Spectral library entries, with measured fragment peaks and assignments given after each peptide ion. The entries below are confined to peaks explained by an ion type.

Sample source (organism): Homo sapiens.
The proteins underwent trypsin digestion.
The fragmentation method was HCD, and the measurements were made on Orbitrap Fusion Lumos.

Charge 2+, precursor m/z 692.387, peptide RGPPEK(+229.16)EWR
112.087;19 [imm(R-NH3)]
157.108;70 [y1-H2O]
175.118;97 [y1]
197.103;55 [b2-NH3]
214.129;29 [b2]
230.170;98 [tag ion]
361.198;326 [y2]
424.250;16 [y4++]
509.282;22 [a5]
512.293;42 [b7++]
537.278;63 [b5]
585.827;89 [y7++]
605.328;50 [b8++]
605.821;40 [y8-NH3++]
614.337;423 [y8++]
683.380;82 [prec-H2O++]
683.874;999 [prec-NH3++]
847.498;62 [y4]
995.579;111 [a7]
1006.545;39 [b7-NH3]
1023.575;174 [b7]
1170.639;110 [y7]
1227.662;168 [y8]
Posterior probability: 98%

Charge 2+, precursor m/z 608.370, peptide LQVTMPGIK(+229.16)
155.081;12 [PG internal]
183.113;21 [VT-H2O internal]
200.139;15 [QV-CO internal]
201.123;32 [VT internal]
205.100;19 [TM-CO internal]
214.155;13 [a2]
225.123;94 [b2-NH3]
228.134;16 [QV internal]
230.170;95 [tag ion]
233.095;17 [TM internal]
242.150;350 [b2]
311.172;44 [QVT-H2O internal]
314.154;28 [VTM-H2O internal]
322.221;66 [y4++]
329.183;18 [QVT internal]
332.165;12 [VTM internal]
341.219;53 [b3]
376.277;187 [y1]
414.272;11 [a4]
424.256;75 [b4-H2O]
442.267;35 [b4]
489.360;48 [y2]
546.382;108 [y3]
643.435;999 [y4]
774.475;124 [y5]
875.523;135 [y6]
974.591;92 [y7]
Posterior probability: 99%